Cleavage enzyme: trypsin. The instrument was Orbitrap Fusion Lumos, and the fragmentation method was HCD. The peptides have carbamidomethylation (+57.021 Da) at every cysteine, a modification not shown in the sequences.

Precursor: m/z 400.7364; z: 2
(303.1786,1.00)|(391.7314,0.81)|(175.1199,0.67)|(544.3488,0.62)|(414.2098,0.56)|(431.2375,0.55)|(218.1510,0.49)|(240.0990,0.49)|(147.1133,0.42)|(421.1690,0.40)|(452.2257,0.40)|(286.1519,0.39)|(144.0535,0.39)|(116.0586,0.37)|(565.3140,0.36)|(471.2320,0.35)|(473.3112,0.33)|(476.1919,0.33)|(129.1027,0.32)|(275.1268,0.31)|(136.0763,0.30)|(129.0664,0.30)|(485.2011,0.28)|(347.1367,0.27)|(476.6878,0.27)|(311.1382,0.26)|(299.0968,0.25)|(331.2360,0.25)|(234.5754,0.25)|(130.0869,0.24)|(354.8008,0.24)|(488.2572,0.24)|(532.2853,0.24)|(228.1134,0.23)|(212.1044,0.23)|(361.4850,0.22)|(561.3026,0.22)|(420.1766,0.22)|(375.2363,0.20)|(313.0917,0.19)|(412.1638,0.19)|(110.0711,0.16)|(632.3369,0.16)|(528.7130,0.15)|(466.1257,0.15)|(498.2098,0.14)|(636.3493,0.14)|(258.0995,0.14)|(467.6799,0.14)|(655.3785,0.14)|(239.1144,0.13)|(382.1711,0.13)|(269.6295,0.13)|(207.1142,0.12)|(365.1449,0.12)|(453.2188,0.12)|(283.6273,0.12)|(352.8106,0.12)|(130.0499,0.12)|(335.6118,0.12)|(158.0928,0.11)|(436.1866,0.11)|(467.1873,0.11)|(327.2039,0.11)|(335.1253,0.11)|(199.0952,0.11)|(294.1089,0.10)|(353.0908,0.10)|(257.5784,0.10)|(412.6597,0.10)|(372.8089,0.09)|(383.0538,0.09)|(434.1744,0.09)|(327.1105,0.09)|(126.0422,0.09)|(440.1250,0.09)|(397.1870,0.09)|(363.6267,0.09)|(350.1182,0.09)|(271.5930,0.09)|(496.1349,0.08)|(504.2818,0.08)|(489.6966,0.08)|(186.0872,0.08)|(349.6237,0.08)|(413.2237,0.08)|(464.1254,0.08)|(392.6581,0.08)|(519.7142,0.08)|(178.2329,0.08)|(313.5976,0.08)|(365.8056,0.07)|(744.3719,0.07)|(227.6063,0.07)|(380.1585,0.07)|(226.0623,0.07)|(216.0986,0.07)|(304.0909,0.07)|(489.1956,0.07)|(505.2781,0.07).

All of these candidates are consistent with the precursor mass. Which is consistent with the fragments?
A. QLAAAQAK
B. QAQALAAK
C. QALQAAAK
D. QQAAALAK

Option D. Totals of matched b and y ions: 2 for A, 3 for B, 2 for C and 5 for D.

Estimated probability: 98%
Annotated peaks: 391.7314: prec-H2O 2+, 544.3488: y6, 218.1510: y2, 240.0990: b2-NH3, 147.1133: y1, 452.2257: b5-H2O, 565.3140: b6-H2O, 473.3112: y5, 129.1027: y1-H2O, 311.1382: b3-NH3, 331.2360: y3, 130.0869: y1-NH3, 636.3493: b7-H2O, 655.3785: y7-NH3, 239.1144: b2-H2O, 382.1711: b4-NH3, 327.2039: internal AAAL
Likely interfering peptide: HHYQAGESLR, charge 3, m/z 399.86; its peaks: 175.1199: y1, 275.1268: b2, 375.2363: y3, 504.2818: y4, 561.3026: y5, 632.3369: y6